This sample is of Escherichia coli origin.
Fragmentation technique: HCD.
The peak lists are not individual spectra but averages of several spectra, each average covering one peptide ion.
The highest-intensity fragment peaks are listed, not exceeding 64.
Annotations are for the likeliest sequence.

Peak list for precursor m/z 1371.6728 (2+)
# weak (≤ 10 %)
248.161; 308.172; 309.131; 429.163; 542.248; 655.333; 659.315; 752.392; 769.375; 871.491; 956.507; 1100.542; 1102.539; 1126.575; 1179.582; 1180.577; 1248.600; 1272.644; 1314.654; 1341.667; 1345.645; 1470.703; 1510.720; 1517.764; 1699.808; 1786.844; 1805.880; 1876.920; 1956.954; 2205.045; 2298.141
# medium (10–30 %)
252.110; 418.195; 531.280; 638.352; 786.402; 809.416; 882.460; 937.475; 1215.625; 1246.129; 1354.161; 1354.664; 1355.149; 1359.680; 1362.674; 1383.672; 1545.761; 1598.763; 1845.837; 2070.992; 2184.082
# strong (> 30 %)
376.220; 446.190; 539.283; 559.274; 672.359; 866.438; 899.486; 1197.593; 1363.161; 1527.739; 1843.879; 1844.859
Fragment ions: 1197.59: y12; 559.27: b5; 899.49: b8; 1363.16: prec-NH3^2; 672.36: b6; 866.44: y9; 539.28: y5; 446.19: b4; 1843.88: y19; 1527.74: y15; 1844.86: y19 isotope; 376.22: y4; 1545.76: b15; 786.40: b7; 937.48: y10; 2070.99: y21; 1383.67: y13; 531.28: a5; 252.11: b2; 2184.08: y22; 1362.67: prec-H2O^2; 1845.84: y19 2nd isotope; 1215.63: b12; 882.46: b8-NH3; 809.42: y8; 1246.13: y25^2; 418.20: a4; 1598.76: y16; 1359.68: b14; 638.35: y6; 309.13: b3; 1341.67: b14-H2O; 542.25: b5-NH3; 1876.92: b18; 1956.95: y20; 956.51: b9; 1517.76: a15; 1314.65: y26^2; 871.49: a8; 1180.58: y12-H2O isotope; 308.17: internal-GHI; 655.33: b6-NH3; 429.16: b4-NH3; 1805.88: b17; 1470.70: y14; 752.39: y7; 1100.54: y11; 769.38: b7-NH3; 1272.64: b13; 248.16: y2; 1699.81: y17; 1786.84: y18; 1102.54: b22^2; 1179.58: y12-H2O; 1126.58: b11-H2O
Likeliest peptide: NHGHIINIGSTAGSWPYAGGNVYGATK
Certainty: high, 99%
Formula: C122H180N36O37
Calculated mass: 2741.3310 Da
Bonds covered: 24 of 26
Protein match: NADP-dependent 3-hydroxy acid dehydrogenase YdfG (ydfG, P39831)
Location: 125-151
Organism: Escherichia coli
Residues whose order the peaks leave open: G24-A25, T26-K27